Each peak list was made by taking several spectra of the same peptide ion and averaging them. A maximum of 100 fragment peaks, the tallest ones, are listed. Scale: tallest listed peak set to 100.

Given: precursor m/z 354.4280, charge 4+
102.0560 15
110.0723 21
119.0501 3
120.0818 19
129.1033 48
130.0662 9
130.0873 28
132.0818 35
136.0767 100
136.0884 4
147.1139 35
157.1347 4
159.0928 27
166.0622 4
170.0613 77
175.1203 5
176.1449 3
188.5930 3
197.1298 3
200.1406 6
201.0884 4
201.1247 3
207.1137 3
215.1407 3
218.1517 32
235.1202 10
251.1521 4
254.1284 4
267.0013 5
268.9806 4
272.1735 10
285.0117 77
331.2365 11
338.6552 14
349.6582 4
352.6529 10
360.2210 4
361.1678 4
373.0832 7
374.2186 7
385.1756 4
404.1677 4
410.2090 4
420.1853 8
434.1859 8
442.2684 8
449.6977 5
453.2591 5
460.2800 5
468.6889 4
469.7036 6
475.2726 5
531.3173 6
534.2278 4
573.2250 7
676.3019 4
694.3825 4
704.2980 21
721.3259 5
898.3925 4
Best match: WPHYHYAELAK (99%)
Mods: none; Matched intensity: 46%; From protein: Lipopolysaccharide heptosyltransferase 2 (waaF, P37692); Location: 197-207; Taxon: Escherichia coli
Identified fragments: imm Y 136.08, y1-H2O 129.10, y1 147.11, y2 218.15, y1-NH3 130.09, imm W 159.09, imm H 110.07, imm E 102.06, y3 331.24, y4-H2O 442.27, y2-H2O 200.14, y5 531.32, y4 460.28, b5 721.33, b5^2+ 361.17, y6 694.38, y10^3+ 410.21, y2-NH3 201.12

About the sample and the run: The material is from Escherichia coli. Fragment ions were generated by HCD.